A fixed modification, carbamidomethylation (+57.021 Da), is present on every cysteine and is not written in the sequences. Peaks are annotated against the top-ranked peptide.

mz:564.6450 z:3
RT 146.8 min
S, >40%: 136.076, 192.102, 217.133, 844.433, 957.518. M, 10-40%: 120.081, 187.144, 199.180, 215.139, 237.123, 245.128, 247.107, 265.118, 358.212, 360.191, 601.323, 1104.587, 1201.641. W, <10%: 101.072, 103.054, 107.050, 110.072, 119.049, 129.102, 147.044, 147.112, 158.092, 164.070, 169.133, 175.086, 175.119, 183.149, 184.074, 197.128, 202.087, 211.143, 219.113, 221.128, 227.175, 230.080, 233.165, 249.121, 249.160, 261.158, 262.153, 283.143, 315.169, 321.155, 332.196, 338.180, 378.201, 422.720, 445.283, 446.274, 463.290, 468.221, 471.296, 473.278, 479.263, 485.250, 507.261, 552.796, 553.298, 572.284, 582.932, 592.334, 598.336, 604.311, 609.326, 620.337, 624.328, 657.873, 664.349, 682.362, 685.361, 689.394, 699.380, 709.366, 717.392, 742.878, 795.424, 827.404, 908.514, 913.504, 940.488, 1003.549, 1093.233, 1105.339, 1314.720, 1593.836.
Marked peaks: 175.119 (y1), 338.180 (y2), 485.250 (y3), 598.336 (y4), 844.433 (y6), 422.720 (y6++), 957.518 (y7), 479.263 (y7++), 1104.587 (y8), 552.796 (y8++), 1201.641 (y9), 601.323 (y9++), 1314.720 (y10), 265.118 (b2), 378.201 (b3), 158.092 (y1-NH3), 321.155 (y2-NH3), 468.221 (y3-NH3), 664.349 (y5-NH3), 827.404 (y6-NH3), 940.488 (y7-NH3), 247.107 (b2-H2O), 360.191 (b3-H2O), 473.278 (b4-H2O), 717.392 (b6-H2O), 237.123 (a2), 169.133 (T[Dehydrated]L-CO internal), 183.149 (LP-CO internal), 187.144 (TL-CO internal), 197.128 (T[Dehydrated]L internal), 199.180 (LL-CO internal), 211.143 (LP internal), 215.139 (TL internal), 217.133 (PF-CO internal), 227.175 (LL internal), 233.165 (FL-CO internal), 245.128 (PF internal), 261.158 (FL internal), 358.212 (LPF internal), 471.296 (LLPF internal), 507.261 (FLYT[Dehydrated] internal), 604.311 (PFLYT[Dehydrated] internal), 120.081 (immonium F), 136.076 (immonium Y)
Top hit: YTLLPFLYT[Dehydrated]LFYR
Certainty: 70%
Competing matches: none in contention
Measured neutral mass: 1690.913 Da

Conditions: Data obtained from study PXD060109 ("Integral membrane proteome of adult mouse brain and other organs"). The sample under study is from Mus musculus. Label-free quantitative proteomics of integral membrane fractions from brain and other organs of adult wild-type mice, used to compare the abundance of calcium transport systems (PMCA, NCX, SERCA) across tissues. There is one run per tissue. The sample: genotype: wild type; material: intestine; extract: integral membrane fraction (carbonate-extracted); time: adult. Enzyme used for proteolysis: trypsin.